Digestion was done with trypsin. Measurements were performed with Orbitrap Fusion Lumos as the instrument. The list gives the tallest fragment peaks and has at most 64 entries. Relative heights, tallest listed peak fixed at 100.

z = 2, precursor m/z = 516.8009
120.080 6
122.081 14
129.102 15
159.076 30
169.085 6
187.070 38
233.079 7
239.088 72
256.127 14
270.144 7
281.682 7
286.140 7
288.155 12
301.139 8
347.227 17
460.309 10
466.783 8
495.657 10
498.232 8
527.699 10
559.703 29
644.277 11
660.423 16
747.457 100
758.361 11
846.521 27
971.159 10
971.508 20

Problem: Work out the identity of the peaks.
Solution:
* 347.227 = y(3)
* 460.309 = y(4)
* 660.423 = y(6)
* 747.457 = y(7)
* 846.521 = y(8)
* 187.070 = b(2)
* 286.140 = b(3)
* 129.102 = y(1)-H2O
* 159.076 = a(2)
* 270.144 = int SSI-H2O
* 288.155 = int SSI

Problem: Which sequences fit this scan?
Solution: DAVSSIILSK, firm, 99%